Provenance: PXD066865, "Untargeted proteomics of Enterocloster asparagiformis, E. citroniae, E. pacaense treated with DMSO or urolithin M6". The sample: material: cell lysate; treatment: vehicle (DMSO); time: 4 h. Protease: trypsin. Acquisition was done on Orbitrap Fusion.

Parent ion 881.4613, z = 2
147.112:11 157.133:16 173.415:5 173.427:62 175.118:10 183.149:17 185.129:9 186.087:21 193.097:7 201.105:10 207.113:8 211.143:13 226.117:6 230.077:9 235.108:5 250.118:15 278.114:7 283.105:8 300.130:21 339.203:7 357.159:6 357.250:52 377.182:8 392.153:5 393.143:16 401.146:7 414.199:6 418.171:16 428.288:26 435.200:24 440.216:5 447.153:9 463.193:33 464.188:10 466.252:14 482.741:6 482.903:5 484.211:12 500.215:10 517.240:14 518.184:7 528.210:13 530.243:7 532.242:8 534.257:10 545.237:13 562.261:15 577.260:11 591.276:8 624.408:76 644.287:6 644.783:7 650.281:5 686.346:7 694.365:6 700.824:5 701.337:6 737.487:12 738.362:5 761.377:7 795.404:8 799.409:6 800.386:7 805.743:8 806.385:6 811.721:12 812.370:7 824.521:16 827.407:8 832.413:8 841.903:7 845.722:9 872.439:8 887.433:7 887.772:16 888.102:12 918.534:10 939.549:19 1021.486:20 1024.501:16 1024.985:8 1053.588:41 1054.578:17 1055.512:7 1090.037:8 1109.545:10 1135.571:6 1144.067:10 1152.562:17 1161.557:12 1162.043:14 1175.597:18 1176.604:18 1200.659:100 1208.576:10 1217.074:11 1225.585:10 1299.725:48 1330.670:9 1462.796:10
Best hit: ANNYVFNDSLPVAPLK (confidence 99%)
Modifications: none
Theoretical neutral mass: 1760.9097 Da
Error: -1.0 ppm
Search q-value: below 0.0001
Precursor neutral mass: 1760.908 Da
Identified fragments: 147.11 [y1], 357.25 [y3], 428.29 [y4], 624.41 [y6], 737.49 [y7], 824.52 [y8], 939.55 [y9], 1053.59 [y10], 1200.66 [y11], 1299.73 [y12], 1462.80 [y13], 186.09 [b2], 300.13 [b3], 463.19 [b4], 562.26 [b5], 283.11 [b3-NH3], 545.24 [b5-NH3], 435.20 [a4], 377.18 [int. NYV], 392.15 [int. NNY]